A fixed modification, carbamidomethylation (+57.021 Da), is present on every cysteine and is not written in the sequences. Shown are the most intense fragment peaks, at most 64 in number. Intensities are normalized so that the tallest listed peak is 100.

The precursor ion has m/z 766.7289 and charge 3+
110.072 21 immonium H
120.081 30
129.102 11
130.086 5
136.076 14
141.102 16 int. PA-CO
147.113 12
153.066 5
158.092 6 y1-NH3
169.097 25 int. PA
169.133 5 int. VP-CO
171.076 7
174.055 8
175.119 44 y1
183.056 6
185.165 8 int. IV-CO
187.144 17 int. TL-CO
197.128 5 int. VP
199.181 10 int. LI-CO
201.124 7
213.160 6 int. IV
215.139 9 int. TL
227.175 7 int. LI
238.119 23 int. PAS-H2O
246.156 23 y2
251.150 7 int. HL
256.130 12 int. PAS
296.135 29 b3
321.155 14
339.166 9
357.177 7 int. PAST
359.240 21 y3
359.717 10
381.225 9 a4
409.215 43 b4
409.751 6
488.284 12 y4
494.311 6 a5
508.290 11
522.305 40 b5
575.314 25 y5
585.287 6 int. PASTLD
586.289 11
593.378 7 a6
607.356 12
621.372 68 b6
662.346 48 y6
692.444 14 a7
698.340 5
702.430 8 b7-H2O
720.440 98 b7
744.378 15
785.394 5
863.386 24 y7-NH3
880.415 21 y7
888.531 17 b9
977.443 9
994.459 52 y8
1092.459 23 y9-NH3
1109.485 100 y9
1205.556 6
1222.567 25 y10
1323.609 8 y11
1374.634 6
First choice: GTHLIVVPASTLDNW(diox)SSELAR, 90%
Modifications: dioxidation on W15
Molecular formula: C100H160N28O34
Cleavages seen: 17 of 20
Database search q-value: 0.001
Order not fixed by the main ion series: G1-H3, P8-A9

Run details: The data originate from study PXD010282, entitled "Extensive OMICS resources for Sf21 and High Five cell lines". Species in the dataset: Spodoptera frugiperda and Trichoplusia ni. The sample: strain: Sf21; material: cells; extract: tryptic peptides, high pH reversed-phase prefractionated; method: MaxQuant Andromeda peak list, HCD FTMS. Protein cleavage by trypsin. Multiply charged fragments may be listed at their singly charged m/z, since the data were charge-deconvoluted.